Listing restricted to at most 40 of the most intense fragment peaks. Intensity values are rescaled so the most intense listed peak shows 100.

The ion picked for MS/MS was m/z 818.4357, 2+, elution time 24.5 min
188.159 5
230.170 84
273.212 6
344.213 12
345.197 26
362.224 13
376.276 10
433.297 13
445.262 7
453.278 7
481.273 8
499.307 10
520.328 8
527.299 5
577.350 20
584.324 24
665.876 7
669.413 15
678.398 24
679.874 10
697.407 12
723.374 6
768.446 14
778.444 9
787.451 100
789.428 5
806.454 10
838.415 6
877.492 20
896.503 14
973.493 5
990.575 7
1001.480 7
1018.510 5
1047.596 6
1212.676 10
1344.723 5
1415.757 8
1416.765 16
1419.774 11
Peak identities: b2 +[+229.1629]-GG at 344.21, b3 +H at 481.27, b5 +QN at 723.37, a3 at 453.28, intact tag at 230.17
Possible peptides:
  [+229.1629]-GGHQNNYK[+229.1629]PY | strong, 90%
Mods: a TMT 6/10/11-plex tag on the N-terminus and a TMT 6/10/11-plex tag on K8
Molecular formula: C68[13C]8H112N18[15N]2O20
Precursor error: -0.1 ppm
Order not shown by the fragments: G1-G2, Q4-N5, N6-Y10

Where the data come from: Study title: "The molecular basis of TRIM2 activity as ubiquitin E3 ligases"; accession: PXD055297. Organisms in this study: Homo sapiens and Mus musculus. The protease used was trypsin. The technique used to fragment the peptides was HCD.